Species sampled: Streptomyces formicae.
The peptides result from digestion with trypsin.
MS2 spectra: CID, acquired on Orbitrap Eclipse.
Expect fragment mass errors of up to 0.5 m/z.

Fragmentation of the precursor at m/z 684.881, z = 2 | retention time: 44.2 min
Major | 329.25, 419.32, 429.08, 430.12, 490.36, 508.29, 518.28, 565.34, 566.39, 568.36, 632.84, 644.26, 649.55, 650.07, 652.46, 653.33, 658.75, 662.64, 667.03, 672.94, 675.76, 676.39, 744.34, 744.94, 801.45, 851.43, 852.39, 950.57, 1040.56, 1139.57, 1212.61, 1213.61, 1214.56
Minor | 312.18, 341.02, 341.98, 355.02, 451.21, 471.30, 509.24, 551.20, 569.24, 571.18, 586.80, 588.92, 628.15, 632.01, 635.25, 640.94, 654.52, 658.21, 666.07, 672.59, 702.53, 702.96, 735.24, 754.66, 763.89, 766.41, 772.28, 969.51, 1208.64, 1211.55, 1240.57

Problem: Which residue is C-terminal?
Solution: Arginine, written R.

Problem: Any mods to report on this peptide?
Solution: Yes. Reportable: a TMTpro tag on the N-terminus.

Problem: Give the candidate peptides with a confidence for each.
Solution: [TMTpro]-NVPGEPAAPGR
How sure: secure, 99%

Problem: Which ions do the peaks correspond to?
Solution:
y3-NH3: 312.18
y3: 329.25
b1: 419.32
y5: 471.30
a2: 490.36
b2: 518.28
y6-NH3: 551.20
y6: 568.36
y6+i: 569.24
b4: 672.59
precursor-H2O^2: 675.76
b5: 801.45
y9: 851.43
y9+i: 852.39
y10: 950.57
b7: 969.51
b8: 1040.56